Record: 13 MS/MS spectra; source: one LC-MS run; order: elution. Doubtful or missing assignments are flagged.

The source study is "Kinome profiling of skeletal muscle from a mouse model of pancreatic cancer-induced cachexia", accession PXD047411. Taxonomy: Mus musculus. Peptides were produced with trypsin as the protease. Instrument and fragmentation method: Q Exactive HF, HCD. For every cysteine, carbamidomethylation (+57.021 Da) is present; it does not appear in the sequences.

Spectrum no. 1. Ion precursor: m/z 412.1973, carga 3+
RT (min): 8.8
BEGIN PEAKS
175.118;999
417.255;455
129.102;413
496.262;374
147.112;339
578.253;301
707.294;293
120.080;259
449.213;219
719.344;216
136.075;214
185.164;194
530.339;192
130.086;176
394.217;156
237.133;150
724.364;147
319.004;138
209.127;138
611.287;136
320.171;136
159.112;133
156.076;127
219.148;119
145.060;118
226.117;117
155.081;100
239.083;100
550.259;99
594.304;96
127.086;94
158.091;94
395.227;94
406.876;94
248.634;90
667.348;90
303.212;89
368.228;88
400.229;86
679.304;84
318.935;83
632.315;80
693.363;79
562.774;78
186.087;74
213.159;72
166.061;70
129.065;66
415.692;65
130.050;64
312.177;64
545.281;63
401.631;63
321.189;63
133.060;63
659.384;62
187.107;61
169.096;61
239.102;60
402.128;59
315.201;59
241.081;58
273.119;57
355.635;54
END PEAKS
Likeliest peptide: GSVSGQSSGFGHK (0.80)
Fragment ions:
120.080 → imm F
129.102 → y1-H2O
130.086 → y1-NH3
145.060 → b2
147.112 → y1
226.117 → b3-H2O
415.692 → y8-NH3++
545.281 → y5
632.315 → y6
719.344 → y7

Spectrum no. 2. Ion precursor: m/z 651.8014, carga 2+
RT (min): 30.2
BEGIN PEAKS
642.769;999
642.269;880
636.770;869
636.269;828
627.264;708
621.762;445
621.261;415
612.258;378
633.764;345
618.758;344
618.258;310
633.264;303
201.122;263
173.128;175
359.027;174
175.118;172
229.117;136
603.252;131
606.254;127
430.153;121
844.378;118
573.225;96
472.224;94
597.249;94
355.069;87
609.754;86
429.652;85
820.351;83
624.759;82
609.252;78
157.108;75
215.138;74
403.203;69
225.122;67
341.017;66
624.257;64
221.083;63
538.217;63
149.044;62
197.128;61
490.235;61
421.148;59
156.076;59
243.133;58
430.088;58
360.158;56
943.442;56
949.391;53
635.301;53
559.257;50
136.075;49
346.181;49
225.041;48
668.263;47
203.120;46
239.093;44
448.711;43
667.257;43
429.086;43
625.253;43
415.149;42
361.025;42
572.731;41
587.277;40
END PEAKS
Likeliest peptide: EVMVTTQEQTH (0.50)
Fragment ions:
156.076 → y1
201.122 → a2
229.117 → b2
360.158 → b3
472.224 → y8++
587.277 → y10++
625.253 → y5-NH3
844.378 → y7
943.442 → y8

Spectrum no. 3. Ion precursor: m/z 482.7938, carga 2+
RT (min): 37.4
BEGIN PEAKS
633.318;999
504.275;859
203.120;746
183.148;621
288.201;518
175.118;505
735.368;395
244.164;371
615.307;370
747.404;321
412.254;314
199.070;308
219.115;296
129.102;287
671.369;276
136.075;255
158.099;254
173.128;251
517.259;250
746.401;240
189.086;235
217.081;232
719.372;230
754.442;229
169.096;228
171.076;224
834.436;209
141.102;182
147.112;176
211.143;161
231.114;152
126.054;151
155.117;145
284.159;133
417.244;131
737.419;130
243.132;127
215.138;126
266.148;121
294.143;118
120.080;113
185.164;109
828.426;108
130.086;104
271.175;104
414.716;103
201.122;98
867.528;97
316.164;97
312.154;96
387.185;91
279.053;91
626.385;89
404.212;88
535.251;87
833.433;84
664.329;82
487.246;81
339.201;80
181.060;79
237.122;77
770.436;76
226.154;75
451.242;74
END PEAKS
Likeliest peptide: PIQTLPAPK (0.99)
Mass error: -2.4 ppm | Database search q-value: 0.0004 | Protein: Myotilin (Myot, Q9JIF9)
Fragment ions:
129.102 → y1-H2O
130.086 → y1-NH3
147.112 → y1
183.148 → a2
211.143 → b2
226.154 → y2-H2O
244.164 → y2
339.201 → b3
412.254 → y4
626.385 → y6
737.419 → y7-NH3
754.442 → y7
867.528 → y8

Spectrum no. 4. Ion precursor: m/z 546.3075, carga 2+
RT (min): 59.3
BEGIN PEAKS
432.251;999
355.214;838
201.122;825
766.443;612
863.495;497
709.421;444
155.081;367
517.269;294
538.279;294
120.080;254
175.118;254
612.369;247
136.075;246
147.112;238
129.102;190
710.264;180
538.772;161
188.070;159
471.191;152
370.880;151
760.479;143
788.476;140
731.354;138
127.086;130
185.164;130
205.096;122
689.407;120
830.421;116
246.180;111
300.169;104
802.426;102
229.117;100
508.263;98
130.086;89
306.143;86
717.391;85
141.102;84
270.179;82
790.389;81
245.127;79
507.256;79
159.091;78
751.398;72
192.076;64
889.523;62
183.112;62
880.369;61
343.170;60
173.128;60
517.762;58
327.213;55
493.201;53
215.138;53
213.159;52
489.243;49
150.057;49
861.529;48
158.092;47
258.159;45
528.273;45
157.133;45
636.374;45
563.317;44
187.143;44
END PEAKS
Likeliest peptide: DIPGPPTGPIK (0.99)
Mass error: -1.7 ppm | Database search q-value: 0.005 | Protein: Titin (Ttn, A2ASS6) | Cleavage: one end was not made by the enzyme
Fragment ions:
127.086 → PG-CO internal
129.102 → y1-H2O
130.086 → y1-NH3
147.112 → y1
155.081 → PG internal
201.122 → a2
229.117 → b2
258.159 → y5++
355.214 → y7++
432.251 → y9++
507.256 → PGPPTG internal
563.317 → PPTGPI internal
612.369 → y6
709.421 → y7
766.443 → y8
863.495 → y9

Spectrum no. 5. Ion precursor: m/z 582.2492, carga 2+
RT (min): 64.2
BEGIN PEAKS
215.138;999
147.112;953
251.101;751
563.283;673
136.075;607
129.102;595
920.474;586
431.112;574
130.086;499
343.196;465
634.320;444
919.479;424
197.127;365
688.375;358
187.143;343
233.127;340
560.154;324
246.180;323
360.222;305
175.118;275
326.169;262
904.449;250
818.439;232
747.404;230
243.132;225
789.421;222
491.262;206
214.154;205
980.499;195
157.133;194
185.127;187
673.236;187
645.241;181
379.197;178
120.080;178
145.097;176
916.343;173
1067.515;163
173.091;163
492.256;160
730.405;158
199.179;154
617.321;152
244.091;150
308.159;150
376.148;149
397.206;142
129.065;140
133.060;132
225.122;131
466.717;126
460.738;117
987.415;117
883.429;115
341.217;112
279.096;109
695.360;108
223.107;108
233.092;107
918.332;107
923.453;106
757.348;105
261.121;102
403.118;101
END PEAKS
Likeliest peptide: DYQELMNVK with an aluminium ion in place of three protons (+23.958 Da) (unlocalised) (0.90)
Protein: Keratin, type II cytoskeletal 2 epidermal (KRT2, P35908)
Fragment ions:
129.102 → y1-H2O
130.086 → y1-NH3
136.075 → imm Y
147.112 → y1
246.180 → y2
251.101 → a2
279.096 → b2
343.196 → y3-NH3
360.222 → y3
491.262 → y4
560.154 → b4
645.241 → a5
673.236 → b5
757.348 → y6

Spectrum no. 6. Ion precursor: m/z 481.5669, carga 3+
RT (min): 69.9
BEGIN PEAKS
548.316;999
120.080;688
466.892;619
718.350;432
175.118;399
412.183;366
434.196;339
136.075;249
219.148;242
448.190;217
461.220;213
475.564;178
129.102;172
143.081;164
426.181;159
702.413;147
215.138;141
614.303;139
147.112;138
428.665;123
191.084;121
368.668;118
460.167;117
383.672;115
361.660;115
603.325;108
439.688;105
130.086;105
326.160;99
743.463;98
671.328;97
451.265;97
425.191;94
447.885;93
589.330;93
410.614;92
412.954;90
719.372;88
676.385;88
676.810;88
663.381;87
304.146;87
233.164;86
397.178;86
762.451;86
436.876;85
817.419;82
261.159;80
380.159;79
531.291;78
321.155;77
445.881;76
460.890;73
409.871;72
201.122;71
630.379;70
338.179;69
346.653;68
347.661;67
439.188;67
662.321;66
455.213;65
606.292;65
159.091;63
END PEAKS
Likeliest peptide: TNALQISEPLYR + a calcium ion in place of two protons (+37.947 Da) (site open) (0.90)
Protein: Nebulin (Neb, A0A571BF58)
Fragment ions:
136.075 → imm Y
175.118 → y1
321.155 → y2-NH3
338.179 → y2
409.871 → y10+++
447.885 → y11+++
451.265 → y3
475.564 → prec-H2O+++
531.291 → y4-NH3
548.316 → y4
614.303 → y10++
662.321 → y11-H2O++
671.328 → y11++

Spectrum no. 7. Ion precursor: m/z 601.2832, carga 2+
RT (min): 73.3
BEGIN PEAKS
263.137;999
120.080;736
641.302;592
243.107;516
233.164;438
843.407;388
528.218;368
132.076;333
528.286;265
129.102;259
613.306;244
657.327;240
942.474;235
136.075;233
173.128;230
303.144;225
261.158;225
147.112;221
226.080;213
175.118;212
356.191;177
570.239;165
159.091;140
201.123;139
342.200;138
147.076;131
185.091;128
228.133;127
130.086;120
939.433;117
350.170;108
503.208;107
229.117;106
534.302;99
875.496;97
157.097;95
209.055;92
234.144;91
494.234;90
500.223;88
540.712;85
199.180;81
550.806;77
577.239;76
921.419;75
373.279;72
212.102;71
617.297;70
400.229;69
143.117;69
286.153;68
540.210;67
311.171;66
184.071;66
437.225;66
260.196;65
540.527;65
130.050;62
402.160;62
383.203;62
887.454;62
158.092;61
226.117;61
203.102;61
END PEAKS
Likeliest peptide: FGGEHIPNSPF (0.60)
Fragment ions:
120.080 → imm F
263.137 → y2
350.170 → y3
500.223 → a5
528.218 → b5
613.306 → a6
641.302 → b6
657.327 → y6-NH3
921.419 → b9-H2O
939.433 → b9

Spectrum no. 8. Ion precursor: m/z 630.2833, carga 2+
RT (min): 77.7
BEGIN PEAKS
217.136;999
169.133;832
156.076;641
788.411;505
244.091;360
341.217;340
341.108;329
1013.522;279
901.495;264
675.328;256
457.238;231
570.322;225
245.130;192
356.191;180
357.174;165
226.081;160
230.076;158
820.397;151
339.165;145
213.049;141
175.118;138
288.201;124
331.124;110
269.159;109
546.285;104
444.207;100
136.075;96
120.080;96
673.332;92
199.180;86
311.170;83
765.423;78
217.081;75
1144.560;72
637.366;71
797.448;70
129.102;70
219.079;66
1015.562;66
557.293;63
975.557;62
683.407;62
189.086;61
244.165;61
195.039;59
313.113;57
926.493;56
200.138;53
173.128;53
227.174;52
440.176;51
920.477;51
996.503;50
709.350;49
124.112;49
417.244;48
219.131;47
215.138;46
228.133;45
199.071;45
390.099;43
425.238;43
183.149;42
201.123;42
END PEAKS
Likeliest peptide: DD(-18.01)QVFSMNPPK (0.45) or D(-18.01)DQVFSMNPPK (0.45)
Protein: Myosin-4 (Myh4, Q5SX39)
Fragment ions (top candidate):
120.080 → imm F
129.102 → y1-H2O
195.039 → b2-H2O
213.049 → b2
244.165 → y2
313.113 → a3
341.108 → b3
341.217 → y3
440.176 → b4
673.332 → y6
820.397 → y7

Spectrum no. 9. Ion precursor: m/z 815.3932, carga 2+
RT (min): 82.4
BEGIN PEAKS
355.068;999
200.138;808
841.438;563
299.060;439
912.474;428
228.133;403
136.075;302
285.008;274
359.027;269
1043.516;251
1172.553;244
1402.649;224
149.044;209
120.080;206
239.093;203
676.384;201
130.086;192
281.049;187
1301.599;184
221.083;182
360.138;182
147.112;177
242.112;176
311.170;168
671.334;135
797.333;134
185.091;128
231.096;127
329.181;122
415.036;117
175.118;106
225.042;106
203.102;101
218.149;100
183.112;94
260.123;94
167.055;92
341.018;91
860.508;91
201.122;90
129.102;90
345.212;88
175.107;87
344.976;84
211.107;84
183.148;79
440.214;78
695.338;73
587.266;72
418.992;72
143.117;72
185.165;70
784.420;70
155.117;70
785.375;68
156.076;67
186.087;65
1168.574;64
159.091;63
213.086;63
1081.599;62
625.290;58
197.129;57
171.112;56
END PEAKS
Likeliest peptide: NLTEEMAGLD(-18.01)ENIAK (0.65) or NLTEEMAGLDE(-18.01)NIAK (0.20)
Fragment ions (top candidate):
129.102 → y1-H2O
130.086 → y1-NH3
143.117 → GL-CO internal
147.112 → y1
171.112 → GL internal
200.138 → a2
201.122 → y2-NH3
203.102 → TE-CO internal
211.107 → b2-NH3
213.086 → TE-H2O internal
218.149 → y2
228.133 → b2
231.096 → TE internal
311.170 → b3-H2O
329.181 → b3
360.138 → TEE internal
440.214 → b4-H2O
587.266 → b5
671.334 → y6
784.420 → y7
841.438 → y8
912.474 → y9
1043.516 → y10
1172.553 → y11
1301.599 → y12
1402.649 → y13

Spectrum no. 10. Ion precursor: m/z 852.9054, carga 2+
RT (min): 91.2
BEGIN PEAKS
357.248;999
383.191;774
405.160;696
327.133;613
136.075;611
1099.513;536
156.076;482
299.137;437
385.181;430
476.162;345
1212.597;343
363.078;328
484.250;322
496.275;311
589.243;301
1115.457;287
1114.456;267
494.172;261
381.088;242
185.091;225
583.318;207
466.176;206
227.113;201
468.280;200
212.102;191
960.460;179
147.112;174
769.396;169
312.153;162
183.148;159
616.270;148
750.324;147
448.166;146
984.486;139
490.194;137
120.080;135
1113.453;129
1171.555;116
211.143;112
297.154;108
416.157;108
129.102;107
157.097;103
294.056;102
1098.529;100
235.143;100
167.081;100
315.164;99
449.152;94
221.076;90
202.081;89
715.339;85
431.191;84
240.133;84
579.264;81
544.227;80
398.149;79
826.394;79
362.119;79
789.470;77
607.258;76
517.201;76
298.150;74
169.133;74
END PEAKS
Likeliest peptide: VFAENLAGLSNPSPSSD (0.35)
Fragment ions:
120.080 → imm F
221.076 → y2
405.160 → y4
589.243 → y6

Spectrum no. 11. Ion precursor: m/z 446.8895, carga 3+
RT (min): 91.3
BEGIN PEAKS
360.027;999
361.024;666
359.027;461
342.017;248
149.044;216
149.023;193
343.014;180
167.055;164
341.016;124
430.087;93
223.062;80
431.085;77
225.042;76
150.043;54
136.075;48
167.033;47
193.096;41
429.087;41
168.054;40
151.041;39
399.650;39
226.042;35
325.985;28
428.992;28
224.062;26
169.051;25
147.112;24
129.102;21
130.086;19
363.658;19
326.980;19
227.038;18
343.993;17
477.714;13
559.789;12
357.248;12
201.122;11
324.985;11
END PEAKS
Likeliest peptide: none found

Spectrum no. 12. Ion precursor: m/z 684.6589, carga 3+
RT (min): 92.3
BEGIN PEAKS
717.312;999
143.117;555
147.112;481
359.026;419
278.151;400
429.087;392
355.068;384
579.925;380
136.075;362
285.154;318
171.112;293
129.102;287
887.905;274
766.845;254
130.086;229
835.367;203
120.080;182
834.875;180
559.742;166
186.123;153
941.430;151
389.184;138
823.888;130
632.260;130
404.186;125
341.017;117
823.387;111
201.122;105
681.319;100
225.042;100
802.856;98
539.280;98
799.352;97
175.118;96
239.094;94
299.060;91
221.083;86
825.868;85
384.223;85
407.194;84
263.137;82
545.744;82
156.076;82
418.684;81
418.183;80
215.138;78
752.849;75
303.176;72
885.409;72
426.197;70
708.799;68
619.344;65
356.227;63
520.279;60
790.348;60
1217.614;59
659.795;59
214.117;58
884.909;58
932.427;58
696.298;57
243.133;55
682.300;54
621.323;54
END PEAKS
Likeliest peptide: AVNVAGVGEPGEVTDVIEMK with a potassium ion in place of a proton (+37.956 Da); the site is not settled (0.90)
Protein: Titin (Ttn, A2ASS6)
Fragment ions:
129.102 → y1-H2O
130.086 → y1-NH3
143.117 → a2
147.112 → y1
171.112 → b2
214.117 → GVG internal
278.151 → y2
285.154 → b3
356.227 → a4
384.223 → b4
389.184 → y3-H2O
407.194 → y3
520.279 → y4
619.344 → y5
790.348 → y15-H2O++
799.352 → y15++
825.868 → y16-H2O++
834.875 → y16++
835.367 → b9
932.427 → b10
941.430 → y18++
1217.614 → y11

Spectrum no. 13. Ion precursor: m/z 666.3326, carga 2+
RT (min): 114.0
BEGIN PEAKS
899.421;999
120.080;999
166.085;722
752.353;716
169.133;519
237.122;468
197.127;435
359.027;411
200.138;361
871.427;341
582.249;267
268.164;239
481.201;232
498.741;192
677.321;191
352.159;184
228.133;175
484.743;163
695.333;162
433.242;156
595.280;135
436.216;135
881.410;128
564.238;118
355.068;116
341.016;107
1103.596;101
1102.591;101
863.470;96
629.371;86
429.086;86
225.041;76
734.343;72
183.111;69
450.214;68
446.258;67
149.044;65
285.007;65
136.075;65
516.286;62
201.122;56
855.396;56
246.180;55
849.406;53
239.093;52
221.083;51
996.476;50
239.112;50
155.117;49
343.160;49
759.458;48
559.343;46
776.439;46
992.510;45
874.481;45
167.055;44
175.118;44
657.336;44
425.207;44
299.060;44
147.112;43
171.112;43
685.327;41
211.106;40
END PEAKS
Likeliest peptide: DVHETLGFPVAF (0.99)
Mass error: -3.8 ppm | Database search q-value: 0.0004 | Protein: Titin (Ttn, A2ASS6) | Cleavage: one end was not made by the enzyme
Fragment ions:
120.080 → imm F
166.085 → y1
169.133 → PV-CO internal
171.112 → LG internal
197.127 → PV internal
237.122 → y2
268.164 → PVA internal
352.159 → b3
433.242 → y4
450.214 → b8++
481.201 → b4
498.741 → b9++
564.238 → b5-H2O
582.249 → b5
677.321 → b6-H2O
695.333 → b6
734.343 → b7-H2O
752.353 → b7
871.427 → a8
881.410 → b8-H2O
899.421 → b8
996.476 → b9